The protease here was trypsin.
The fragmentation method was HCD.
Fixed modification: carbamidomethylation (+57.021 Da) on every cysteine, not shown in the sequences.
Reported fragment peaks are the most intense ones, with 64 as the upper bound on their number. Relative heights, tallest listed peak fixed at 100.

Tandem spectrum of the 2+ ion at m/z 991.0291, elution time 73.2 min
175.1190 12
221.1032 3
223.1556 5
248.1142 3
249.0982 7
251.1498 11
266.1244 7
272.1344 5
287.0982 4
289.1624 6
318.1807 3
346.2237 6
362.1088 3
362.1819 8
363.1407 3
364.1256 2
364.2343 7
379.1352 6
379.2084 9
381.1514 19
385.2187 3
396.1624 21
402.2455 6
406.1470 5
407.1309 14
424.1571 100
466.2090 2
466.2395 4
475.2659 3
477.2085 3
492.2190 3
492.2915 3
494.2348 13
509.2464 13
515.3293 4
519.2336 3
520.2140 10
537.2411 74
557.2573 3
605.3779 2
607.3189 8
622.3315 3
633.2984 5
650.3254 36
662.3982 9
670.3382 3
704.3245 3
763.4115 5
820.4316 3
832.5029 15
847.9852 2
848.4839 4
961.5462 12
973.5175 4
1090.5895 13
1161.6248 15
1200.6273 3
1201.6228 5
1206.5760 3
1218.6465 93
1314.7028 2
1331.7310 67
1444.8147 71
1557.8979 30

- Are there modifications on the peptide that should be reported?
  Yes. Reportable: carbamylation on the N-terminus.

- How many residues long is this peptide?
  Peptide length = 17 residues.

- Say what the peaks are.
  {"175.12": "y1 +R", "289.16": "y2 +N", "402.25": "y3 +L", "515.33": "y4 +I", "662.40": "y5 +F", "832.50": "y7 +GI", "961.55": "y8 +E", "1090.59": "y9 +E", "1161.62": "y10 +A", "1218.65": "y11 +G", "1331.73": "y12 +L", "1444.81": "y13 +L", "1557.90": "y14 +L", "847.99": "y15^2+ +H", "287.10": "b2 +(carb)-DQ", "424.16": "b3 +H", "537.24": "b4 +L", "650.33": "b5 +L", "763.41": "b6 +L", "820.43": "b7 +G", "1206.58": "b11", "272.13": "y2-17", "385.22": "y3-17", "1200.63": "y11-18", "1201.62": "y11-17", "1314.70": "y12-17", "406.15": "b3-18", "407.13": "b3-17", "519.23": "b4-18", "520.21": "b4-17", "633.30": "b5-17", "396.16": "a3", "509.25": "a4", "622.33": "a5", "223.16": "int. HL-28", "251.15": "int. HL", "266.12": "int. QH", "318.18": "int. GIF", "364.23": "int. HLL", "379.21": "int. QHL", "492.29": "int. QHLL", "848.48": "y15^2+ iso1"}

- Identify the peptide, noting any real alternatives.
  1. (carb)-DQHLLLGAEEGIFILNR, probability 99%

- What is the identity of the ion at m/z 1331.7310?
  You are looking at y12 at m/z 1331.7310, which corresponds to the last 12 residues (LGAEEGIFILNR), charge 1+.

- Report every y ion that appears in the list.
  y1, y2, y3, y4, y5, y7, y8, y9, y10, y11, y12, y13, y14 and y15.